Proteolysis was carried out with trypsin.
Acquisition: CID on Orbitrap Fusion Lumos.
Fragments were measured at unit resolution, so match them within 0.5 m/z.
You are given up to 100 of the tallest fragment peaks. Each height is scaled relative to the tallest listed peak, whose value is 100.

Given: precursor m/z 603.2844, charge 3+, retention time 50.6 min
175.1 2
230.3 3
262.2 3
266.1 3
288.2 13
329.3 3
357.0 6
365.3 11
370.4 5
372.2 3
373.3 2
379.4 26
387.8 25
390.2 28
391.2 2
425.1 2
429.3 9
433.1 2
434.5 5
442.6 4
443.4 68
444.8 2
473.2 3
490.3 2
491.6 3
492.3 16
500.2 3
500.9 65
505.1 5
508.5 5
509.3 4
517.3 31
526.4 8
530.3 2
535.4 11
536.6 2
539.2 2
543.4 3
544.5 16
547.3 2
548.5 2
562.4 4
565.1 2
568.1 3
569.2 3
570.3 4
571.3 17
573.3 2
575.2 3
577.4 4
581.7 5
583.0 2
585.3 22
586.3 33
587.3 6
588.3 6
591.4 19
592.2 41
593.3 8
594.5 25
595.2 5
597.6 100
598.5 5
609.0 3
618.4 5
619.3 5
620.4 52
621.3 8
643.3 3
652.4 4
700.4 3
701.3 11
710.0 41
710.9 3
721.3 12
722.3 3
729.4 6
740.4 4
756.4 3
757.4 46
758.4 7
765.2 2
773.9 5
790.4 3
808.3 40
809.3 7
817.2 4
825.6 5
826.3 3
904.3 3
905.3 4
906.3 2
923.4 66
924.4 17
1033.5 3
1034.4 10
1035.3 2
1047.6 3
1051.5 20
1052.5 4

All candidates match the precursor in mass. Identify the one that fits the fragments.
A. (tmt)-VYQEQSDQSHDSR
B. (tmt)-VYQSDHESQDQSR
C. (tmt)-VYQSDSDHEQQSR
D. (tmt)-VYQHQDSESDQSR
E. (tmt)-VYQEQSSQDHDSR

Pick D, (tmt)-VYQHQDSESDQSR.

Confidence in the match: 0.99
Fragment assignments:
| m/z | ion |
|---|---|
| 175.1 | y1 |
| 262.2 | y2 |
| 390.2 | y3 |
| 505.1 | y4 |
| 592.2 | y5 |
| 721.3 | y6 |
| 808.3 | y7 |
| 923.4 | y8 |
| 1051.5 | y9 |
| 594.5 | y10(2+) |
| 329.3 | b1 |
| 492.3 | b2 |
| 620.4 | b3 |
| 757.4 | b4 |
| 379.4 | b4(2+) |
| 443.4 | b5(2+) |
| 500.9 | b6(2+) |
| 544.5 | b7(2+) |
| 710.0 | b10(2+) |
| 372.2 | y3-18 |
| 1034.4 | y9-17 |
| 517.3 | y9-18(2+) |
| 535.4 | b7-18(2+) |
| 701.3 | b10-17(2+) or b10-18(2+) |
| 597.6 | precursor-18(3+) |
| 391.2 | y3 iso1 |
| 593.3 | y5 iso1 |
| 621.3 | b3 iso1 |
| 722.3 | y6 iso1 |
| 758.4 | b4 iso1 |
| 809.3 | y7 iso1 |
| 924.4 | y8 iso1 |
| 1035.3 | y9-17 iso1 |
| 1052.5 | y9 iso1 |